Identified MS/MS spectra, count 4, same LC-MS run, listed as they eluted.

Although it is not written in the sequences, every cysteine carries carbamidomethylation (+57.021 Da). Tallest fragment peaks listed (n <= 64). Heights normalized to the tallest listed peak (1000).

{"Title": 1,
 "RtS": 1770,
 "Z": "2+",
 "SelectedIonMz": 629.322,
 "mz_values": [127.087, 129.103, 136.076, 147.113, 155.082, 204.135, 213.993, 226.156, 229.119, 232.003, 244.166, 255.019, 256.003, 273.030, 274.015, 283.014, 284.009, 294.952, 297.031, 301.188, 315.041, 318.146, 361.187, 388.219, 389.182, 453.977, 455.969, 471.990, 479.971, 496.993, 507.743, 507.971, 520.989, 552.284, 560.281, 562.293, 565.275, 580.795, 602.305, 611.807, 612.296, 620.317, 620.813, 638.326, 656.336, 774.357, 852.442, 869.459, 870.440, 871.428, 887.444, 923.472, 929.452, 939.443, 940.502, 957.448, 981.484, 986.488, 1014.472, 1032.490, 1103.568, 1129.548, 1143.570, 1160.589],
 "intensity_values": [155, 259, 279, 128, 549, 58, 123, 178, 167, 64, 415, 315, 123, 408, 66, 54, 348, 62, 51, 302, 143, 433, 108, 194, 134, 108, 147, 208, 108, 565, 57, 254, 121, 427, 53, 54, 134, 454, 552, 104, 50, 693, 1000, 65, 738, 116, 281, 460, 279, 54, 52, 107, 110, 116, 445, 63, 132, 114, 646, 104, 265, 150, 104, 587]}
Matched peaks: y1 147.113; y2 244.166; y3 301.188; y4 388.219; y7 656.336; y9 869.459; y10 940.502; y11 1103.568; y11^2 552.284; y12 1160.589; y12^2 580.795; b2 155.082; b3 318.146; b4 389.182; b6 602.305; b10 957.448; b11 1014.472; b11^2 507.743; y1-H2O 129.103; y2-H2O 226.156; y7-H2O 638.326; y9-NH3 852.442; y10-NH3 923.472; y12-NH3 1143.570; b10-H2O 939.443; a2 127.087; a4 361.187; a11 986.488; p-H2O^2 620.317; p-NH3^2 620.813; immonium Y 136.076
Interpretation: PGYAGRPGNSGPK
ID confidence: very strong
Modified residues: none | Elemental formula: C54H84N18O17 | Precursor neutral mass: 1256.629 Da | Order taken from the database: G5-R6, P7-N9

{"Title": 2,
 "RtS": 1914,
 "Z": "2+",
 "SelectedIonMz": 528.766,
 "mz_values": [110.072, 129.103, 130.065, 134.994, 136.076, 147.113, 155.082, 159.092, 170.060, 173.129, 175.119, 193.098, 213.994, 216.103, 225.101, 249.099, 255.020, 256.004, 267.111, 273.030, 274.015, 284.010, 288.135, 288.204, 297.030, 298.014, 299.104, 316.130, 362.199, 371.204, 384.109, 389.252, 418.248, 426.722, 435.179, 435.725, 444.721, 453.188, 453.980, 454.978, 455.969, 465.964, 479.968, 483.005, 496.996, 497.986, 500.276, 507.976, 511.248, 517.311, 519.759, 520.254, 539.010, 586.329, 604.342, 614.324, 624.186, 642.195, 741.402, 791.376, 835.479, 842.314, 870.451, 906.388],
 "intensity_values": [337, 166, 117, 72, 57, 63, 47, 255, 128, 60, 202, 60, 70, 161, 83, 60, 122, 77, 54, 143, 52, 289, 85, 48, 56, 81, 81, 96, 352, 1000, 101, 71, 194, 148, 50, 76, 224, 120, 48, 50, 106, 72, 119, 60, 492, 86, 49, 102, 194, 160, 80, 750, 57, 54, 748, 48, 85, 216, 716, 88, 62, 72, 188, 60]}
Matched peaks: y1 175.119; y2 288.204; y3 389.252; y4 517.311; y5 604.342; y6 741.402; y6^2 371.204; y7 870.451; y7^2 435.725; b2 316.130; b3 453.188; y5-H2O 586.329; y6-H2O^2 362.199; y7-H2O^2 426.722; b3-H2O 435.179; a2 288.135; p-H2O^2 519.759; p-NH3^2 520.254; int EH-H2O 249.099; int EH 267.111; immonium H 110.072; immonium W 159.092
Interpretation: WEHSQTLR
ID confidence: very strong
Modified residues: none | Elemental formula: C46H69N15O14 | Precursor neutral mass: 1055.517 Da | Order taken from the database: none

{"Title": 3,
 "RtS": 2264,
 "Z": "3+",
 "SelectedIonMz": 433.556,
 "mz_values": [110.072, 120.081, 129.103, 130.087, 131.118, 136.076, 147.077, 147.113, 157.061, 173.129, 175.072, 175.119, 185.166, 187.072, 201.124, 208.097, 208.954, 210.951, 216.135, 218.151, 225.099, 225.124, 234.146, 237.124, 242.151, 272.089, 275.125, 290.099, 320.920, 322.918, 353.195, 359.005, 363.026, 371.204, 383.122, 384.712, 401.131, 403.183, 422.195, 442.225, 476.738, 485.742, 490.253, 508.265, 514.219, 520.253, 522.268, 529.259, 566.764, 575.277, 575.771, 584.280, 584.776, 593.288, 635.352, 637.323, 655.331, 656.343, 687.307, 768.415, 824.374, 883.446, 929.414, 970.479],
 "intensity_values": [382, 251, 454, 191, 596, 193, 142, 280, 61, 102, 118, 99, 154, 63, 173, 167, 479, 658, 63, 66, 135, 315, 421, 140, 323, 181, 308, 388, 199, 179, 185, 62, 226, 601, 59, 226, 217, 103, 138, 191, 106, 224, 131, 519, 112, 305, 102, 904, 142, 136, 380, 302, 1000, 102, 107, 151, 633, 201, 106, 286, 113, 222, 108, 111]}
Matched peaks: y1 147.113; y2 234.146; y3 371.204; y4 508.265; y5 655.331; y6 768.415; y6^2 384.712; y7 883.446; y7^2 442.225; y8 970.479; y8^2 485.742; y9^2 529.259; y10^2 593.288; b2 242.151; y1-H2O 129.103; y1-NH3 130.087; y2-H2O 216.135; y3-H2O 353.195; y4-H2O 490.253; y5-H2O 637.323; y8-H2O^2 476.738; y9-H2O^2 520.253; y10-H2O^2 584.280; y10-NH3^2 584.776; b2-NH3 225.124; b5-NH3 514.219; int SS-CO 147.077; int SS-H2O 157.061; int SS 175.072; int HS 225.099; int SSD-H2O 272.089; int HH 275.125; int SSD 290.099; int SSDL 403.183; int FHH 422.195; immonium H 110.072; immonium F 120.081
Interpretation: LQSSDLFHHSK
ID confidence: very strong
Modified residues: none | Elemental formula: C57H87N17O18 | Precursor neutral mass: 1297.646 Da | Order taken from the database: none

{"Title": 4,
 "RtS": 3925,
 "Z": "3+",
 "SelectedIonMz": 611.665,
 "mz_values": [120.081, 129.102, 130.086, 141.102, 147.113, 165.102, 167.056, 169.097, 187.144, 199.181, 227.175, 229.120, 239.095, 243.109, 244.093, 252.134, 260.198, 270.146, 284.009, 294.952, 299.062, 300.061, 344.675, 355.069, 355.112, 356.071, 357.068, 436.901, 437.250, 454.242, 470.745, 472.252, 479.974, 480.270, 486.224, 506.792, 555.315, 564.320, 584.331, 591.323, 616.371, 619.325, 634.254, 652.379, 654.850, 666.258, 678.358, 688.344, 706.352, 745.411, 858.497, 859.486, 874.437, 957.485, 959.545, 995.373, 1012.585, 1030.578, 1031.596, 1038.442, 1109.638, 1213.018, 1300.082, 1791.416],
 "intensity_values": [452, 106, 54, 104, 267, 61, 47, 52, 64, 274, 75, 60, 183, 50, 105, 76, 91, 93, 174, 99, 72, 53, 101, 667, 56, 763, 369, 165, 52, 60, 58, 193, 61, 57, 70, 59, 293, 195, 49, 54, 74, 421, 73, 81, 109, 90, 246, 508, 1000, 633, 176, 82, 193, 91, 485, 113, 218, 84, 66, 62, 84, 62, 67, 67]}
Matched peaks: y1 147.113; y2 260.198; y3^2 187.144; y5 616.371; y6 745.411; y7 858.497; y8 959.545; y8^2 480.270; y9 1030.578; y10^2 564.320; b4 472.252; b5 619.325; b6 706.352; b8 874.437; y1-H2O 129.102; y1-NH3 130.086; y9-H2O 1012.585; y9-H2O^2 506.792; y10-H2O 1109.638; y10-H2O^2 555.315; b4-H2O 454.242; b6-H2O 688.344; b6-H2O^2 344.675; b9-H2O 957.485; a5 591.323; a6 678.358; int PA-CO 141.102; int PA 169.097; int LI-CO 199.181; int LI 227.175; int EN 244.093; int PAT-H2O 252.134; int PAT 270.146; int IENE 486.224; immonium F 120.081
Interpretation: RDVTFSPATIENELIK
ID confidence: very strong
Modified residues: none | Elemental formula: C81H133N21O27 | Precursor neutral mass: 1831.973 Da | Order taken from the database: R1-T4, N12-E13

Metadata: This sample is of Homo sapiens origin. Fragmentation mode: HCD.